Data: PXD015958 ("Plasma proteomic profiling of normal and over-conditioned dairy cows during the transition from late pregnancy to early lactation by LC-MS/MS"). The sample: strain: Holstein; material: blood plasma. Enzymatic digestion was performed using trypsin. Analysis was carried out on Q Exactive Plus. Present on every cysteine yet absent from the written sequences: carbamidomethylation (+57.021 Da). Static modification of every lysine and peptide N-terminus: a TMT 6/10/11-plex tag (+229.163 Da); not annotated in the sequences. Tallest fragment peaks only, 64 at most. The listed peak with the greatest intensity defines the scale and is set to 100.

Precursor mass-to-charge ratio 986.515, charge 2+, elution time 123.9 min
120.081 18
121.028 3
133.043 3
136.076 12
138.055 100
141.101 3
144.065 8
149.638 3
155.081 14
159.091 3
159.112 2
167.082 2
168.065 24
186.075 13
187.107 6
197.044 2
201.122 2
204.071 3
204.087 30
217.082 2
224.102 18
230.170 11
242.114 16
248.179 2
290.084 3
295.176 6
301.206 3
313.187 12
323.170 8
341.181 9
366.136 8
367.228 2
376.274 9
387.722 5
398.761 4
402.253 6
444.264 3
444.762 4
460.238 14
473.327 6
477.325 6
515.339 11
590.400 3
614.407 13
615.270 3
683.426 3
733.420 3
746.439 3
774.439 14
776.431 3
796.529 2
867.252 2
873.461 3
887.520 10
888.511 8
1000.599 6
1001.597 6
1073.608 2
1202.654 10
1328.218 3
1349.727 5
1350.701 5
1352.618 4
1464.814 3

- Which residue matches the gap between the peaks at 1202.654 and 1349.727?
  Taking the difference yields 147.073, in agreement with phenylalanine (F), residue mass 147.068.

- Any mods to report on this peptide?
  No, nothing to report.

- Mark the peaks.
  y5 at 460.238; b1 at 301.206; b2 at 402.253; b3 at 515.339; b4 at 614.407; b5 at 774.439; b6 at 887.520; b7 at 1000.599; b9 at 1202.654; b10 at 1349.727; y2-18 at 201.122; a5 at 746.439; int(PGS-18) at 224.102; int(PGS) at 242.114; int(PGSV) at 341.181; imm. F at 120.081; imm. C(cam) at 133.043; imm. Y at 136.076; intact tag at 230.170; b7 13C at 1001.597

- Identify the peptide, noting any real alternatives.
  #1 ATLVCLISDFYPGSVT (near certain, 99%)